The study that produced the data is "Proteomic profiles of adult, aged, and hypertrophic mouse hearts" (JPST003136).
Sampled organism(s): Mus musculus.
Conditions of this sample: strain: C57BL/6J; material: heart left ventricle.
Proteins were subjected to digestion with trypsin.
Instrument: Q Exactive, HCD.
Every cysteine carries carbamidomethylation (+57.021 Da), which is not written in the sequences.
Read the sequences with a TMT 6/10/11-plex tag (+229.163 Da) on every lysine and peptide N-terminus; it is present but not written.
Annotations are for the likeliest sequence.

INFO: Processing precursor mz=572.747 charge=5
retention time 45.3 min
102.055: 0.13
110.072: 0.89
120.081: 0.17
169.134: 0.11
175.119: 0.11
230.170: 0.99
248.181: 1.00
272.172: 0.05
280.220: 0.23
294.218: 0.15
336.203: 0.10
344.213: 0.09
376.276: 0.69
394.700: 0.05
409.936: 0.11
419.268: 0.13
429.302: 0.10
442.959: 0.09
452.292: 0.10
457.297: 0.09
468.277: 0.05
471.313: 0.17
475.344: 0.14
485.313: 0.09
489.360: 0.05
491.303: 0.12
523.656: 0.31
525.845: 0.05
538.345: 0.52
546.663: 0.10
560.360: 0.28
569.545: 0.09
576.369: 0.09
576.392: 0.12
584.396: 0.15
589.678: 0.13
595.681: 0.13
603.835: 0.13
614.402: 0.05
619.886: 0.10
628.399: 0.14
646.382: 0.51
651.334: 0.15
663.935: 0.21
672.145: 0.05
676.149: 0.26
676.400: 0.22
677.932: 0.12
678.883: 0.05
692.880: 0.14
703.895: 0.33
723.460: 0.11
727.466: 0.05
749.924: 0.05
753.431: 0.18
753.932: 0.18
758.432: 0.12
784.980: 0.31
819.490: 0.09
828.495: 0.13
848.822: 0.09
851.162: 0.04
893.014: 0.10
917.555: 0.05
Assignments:
102.055: immonium E
120.081: immonium F
230.170: tag ion
294.218: b1²⁺
376.276: y1
419.268: b7³⁺
452.292: b8³⁺
475.344: y2
485.313: b9³⁺
523.656: b10³⁺
525.845: b5-NH3²⁺
538.345: y7²⁺
576.369: b6-NH3²⁺
576.392: y3
595.681: b12³⁺
619.886: b7-NH3²⁺
628.399: b7²⁺
646.382: y9²⁺
677.932: b8²⁺
703.895: y10²⁺
723.460: y4
727.466: b9²⁺
753.431: y11²⁺
753.932: y11²⁺ iso1
758.432: y18³⁺
784.980: b10²⁺
819.490: b11-H2O²⁺
828.495: b11²⁺
893.014: b12²⁺
Call: KPLRNTSVVDSEPVRFTVK
Posterior probability: 99%
Modified residues: only the fixed ones; Chemical formula: C120[13C]12H222N31[15N]3O35; Species: Mus musculus; Residues whose order the peaks leave open: P2-S7, P13-R15